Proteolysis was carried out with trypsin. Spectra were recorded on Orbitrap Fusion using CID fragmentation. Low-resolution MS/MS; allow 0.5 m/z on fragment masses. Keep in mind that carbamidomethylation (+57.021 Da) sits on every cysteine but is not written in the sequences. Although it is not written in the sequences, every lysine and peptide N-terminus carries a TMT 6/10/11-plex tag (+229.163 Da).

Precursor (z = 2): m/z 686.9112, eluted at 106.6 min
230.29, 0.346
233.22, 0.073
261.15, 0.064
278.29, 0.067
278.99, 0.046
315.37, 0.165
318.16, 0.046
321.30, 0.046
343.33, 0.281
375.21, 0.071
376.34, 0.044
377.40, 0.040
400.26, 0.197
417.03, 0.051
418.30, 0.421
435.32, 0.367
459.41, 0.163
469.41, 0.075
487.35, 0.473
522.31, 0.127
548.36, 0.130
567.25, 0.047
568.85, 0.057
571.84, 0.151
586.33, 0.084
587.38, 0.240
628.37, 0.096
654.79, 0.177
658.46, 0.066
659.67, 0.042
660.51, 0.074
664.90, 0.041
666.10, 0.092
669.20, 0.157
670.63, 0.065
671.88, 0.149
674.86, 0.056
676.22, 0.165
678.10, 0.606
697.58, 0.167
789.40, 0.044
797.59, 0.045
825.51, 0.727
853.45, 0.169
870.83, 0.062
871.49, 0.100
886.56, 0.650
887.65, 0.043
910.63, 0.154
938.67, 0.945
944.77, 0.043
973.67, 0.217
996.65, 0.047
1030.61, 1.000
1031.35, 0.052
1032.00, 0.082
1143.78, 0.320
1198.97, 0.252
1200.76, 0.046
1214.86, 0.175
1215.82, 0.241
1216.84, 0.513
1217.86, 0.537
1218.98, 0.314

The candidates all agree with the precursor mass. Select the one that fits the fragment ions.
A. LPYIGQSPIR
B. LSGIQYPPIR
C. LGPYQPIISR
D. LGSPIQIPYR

Select D (LGSPIQIPYR). Matched b and y fragment ions: 3 for A, 5 for B, 8 for C and 14 for D.

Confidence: firm
Peak identities: a1 (315.37) | y2-NH3 (321.30) | b1 (343.33) | b2 (400.26) | y3-NH3 (418.30) | y3 (435.32) | a3 (459.41) | b3-H2O (469.41) | b3 (487.35) | y4 (548.36) | y5-H2O (658.46) | p-H2O++ (678.10) | b5 (697.58) | y6 (789.40) | a6 (797.59) | b6 (825.51) | y7 (886.56) | y7 M+1 (887.65) | a7 (910.63) | b7 (938.67) | y8 (973.67) | y9 (1030.61)